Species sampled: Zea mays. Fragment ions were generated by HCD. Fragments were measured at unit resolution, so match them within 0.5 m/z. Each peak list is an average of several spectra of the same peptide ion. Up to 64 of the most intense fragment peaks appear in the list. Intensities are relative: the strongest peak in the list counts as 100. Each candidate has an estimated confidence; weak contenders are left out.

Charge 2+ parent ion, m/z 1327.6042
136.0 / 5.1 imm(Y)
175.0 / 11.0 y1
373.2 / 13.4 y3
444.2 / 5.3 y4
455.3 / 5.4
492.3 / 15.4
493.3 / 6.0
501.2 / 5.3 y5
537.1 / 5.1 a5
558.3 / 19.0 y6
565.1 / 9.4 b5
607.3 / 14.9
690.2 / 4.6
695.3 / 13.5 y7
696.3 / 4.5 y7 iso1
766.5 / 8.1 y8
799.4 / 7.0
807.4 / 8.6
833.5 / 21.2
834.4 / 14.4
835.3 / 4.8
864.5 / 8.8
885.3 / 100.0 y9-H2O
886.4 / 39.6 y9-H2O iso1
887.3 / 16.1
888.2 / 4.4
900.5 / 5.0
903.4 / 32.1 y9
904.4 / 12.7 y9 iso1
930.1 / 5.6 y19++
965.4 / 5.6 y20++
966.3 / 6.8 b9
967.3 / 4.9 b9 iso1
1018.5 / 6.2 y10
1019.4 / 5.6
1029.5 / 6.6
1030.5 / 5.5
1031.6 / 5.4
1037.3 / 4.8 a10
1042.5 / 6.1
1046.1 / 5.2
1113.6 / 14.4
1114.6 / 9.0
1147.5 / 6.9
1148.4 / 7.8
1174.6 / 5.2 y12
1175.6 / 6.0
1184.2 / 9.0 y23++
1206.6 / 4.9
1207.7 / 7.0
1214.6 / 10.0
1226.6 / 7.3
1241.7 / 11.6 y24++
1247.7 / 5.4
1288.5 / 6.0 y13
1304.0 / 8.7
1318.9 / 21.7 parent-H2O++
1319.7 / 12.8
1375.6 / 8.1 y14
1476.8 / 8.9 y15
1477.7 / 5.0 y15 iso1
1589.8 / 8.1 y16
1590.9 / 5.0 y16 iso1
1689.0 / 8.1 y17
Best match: GDDNYC[Carbamidomethyl]AGIVLTSNGVDHAHGGAPTR
ID confidence: firm, 99%
Chemical formula: C109H168N36O40S; Monoisotopic mass: 2653.1939 Da; Bond coverage: 20 of 25